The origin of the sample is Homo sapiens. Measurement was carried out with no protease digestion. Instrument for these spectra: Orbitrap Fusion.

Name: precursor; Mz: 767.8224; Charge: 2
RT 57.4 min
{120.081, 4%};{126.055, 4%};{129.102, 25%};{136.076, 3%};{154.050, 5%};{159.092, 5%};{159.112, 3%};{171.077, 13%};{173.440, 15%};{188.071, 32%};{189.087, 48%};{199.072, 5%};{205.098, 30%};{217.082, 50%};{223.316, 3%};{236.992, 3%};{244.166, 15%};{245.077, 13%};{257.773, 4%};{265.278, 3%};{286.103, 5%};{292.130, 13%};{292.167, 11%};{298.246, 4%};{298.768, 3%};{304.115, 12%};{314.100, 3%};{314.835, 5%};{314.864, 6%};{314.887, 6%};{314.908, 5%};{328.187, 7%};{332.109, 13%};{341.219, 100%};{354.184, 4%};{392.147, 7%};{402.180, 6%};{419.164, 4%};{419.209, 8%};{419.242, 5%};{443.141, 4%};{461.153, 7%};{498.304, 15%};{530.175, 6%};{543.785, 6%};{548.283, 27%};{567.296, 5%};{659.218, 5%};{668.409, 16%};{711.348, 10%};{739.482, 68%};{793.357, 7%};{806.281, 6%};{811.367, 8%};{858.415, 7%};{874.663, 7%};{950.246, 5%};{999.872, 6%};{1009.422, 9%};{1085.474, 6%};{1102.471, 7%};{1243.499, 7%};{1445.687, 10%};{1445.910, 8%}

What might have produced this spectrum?
SESEDEFYKQSW, 0.99

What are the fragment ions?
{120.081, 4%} Imm-F;{126.055, 4%} ?;{129.102, 25%} ?;{136.076, 3%} Imm-Y;{154.050, 5%} ?;{159.092, 5%} Imm-W;{159.112, 3%} ?;{171.077, 13%} ?;{173.440, 15%} ?;{188.071, 32%} ?;{189.087, 48%} a2;{199.072, 5%} b2-H2O;{205.098, 30%} y1;{217.082, 50%} b2;{223.316, 3%} ?;{236.992, 3%} ?;{244.166, 15%} ?;{245.077, 13%} ?;{257.773, 4%} ?;{265.278, 3%} ?;{286.103, 5%} b3-H2O;{292.130, 13%} y2;{292.167, 11%} ?;{298.246, 4%} ?;{298.768, 3%} ?;{304.115, 12%} b3;{314.100, 3%} SED-H2O internal;{314.835, 5%} ?;{314.864, 6%} ?;{314.887, 6%} ?;{314.908, 5%} ?;{328.187, 7%} ?;{332.109, 13%} SED internal;{341.219, 100%} ?;{354.184, 4%} ?;{392.147, 7%} DEF internal;{402.180, 6%} y3-H2O;{419.164, 4%} ?;{419.209, 8%} ?;{419.242, 5%} ?;{443.141, 4%} ?;{461.153, 7%} ESED internal;{498.304, 15%} ?;{530.175, 6%} b5-H2O;{543.785, 6%} ?;{548.283, 27%} y4;{567.296, 5%} FYKQ internal;{659.218, 5%} b6-H2O;{668.409, 16%} ?;{711.348, 10%} y5;{739.482, 68%} ?;{793.357, 7%} ?;{806.281, 6%} b7-H2O;{811.367, 8%} ?;{858.415, 7%} y6;{874.663, 7%} ?;{950.246, 5%} ?;{999.872, 6%} ?;{1009.422, 9%} ?;{1085.474, 6%} ?;{1102.471, 7%} ?;{1243.499, 7%} ?;{1445.687, 10%} ?;{1445.910, 8%} ?